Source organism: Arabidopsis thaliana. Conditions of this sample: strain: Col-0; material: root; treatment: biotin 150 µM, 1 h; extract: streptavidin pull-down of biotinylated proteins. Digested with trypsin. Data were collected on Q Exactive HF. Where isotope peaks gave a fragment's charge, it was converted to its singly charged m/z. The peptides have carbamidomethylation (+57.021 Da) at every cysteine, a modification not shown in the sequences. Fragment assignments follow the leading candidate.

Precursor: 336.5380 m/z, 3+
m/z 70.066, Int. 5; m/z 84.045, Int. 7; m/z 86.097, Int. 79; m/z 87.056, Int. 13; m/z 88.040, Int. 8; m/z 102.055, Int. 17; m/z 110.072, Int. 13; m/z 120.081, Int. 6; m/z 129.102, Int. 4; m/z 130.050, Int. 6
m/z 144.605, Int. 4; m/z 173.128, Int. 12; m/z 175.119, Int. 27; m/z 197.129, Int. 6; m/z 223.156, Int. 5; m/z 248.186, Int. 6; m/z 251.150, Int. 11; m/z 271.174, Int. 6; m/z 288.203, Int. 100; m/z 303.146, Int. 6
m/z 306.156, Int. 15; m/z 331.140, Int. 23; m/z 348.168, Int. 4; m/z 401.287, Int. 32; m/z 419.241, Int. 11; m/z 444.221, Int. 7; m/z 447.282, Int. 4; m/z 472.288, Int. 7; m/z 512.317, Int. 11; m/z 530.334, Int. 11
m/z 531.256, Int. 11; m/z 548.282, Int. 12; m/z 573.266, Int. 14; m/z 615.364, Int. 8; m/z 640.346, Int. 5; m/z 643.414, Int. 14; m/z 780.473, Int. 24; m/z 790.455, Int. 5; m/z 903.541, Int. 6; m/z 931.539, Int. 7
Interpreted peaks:
- 175.119: y(1)+
- 288.203: y(2)+
- 144.605: y(2)++
- 401.287: y(3)+
- 530.334: y(4)+
- 643.414: y(5)+
- 780.473: y(6)+
- 447.282: y(7)++
- 271.174: y(2)-NH3+
- 512.317: y(4)-H2O+
- 348.168: b(3)-NH3+
- 87.056: a(1)+
- 223.156: int LH-CO
- 251.150: int LH
- 84.045: immonium E-H2O
- 86.097: immonium L/I
- 102.055: immonium E
- 110.072: immonium H
First choice: NLHIEILR
P(correct): 99%
Not ruled out: none close
Theoretical neutral mass: 1006.5924 Da; Share of listed intensity explained: 67%; Bond coverage: 7 of 7; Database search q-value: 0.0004; Neutral mass: 1006.592 Da